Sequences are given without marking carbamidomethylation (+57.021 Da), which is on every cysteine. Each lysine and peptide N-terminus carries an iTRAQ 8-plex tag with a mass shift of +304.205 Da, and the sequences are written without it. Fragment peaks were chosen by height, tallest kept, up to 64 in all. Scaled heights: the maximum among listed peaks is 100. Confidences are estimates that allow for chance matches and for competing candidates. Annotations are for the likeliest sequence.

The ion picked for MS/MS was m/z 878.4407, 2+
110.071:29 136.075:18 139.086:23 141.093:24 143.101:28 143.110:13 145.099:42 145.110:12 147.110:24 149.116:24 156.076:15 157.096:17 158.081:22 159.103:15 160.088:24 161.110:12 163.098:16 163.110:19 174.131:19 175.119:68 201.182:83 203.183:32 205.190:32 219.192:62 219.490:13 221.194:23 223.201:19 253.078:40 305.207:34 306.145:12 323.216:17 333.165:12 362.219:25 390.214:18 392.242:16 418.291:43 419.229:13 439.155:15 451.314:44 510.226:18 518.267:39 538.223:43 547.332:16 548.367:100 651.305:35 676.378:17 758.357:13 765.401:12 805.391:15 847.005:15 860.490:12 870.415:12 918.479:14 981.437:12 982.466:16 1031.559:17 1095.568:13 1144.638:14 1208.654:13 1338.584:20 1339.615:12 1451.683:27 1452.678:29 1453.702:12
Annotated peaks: 175.119 y1, 418.291 b1, 518.267 y4, 1338.584 y11, 136.075 immonium Y, 390.214 y3, 676.378 b3, 547.332 b2, 981.437 y8
Ranked matches:
- LEEVNAYN[Deamidated]QTNR, 90%
- LEEVN[Deamidated]AYNQTNR, 5%
The site of the modification is ambiguous.
Chemical formula: C67[13C]7H118N21[15N]O27; Intensity explained: 16%; Backbone bonds with an ion: 7 of 11; Protein match: Xanthine dehydrogenase (C7M84_013571, A0A3R7NW33); Residues: 932-943; Protein's organism: Penaeus vannamei

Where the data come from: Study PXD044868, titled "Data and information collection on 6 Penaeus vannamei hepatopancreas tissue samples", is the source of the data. Organism(s): Penaeus vannamei. The sample: material: hepatopancreas; treatment: white spot syndrome virus infection; time: 12 h post infection. The enzyme used for digestion was trypsin. Source instrument: Q Exactive HF.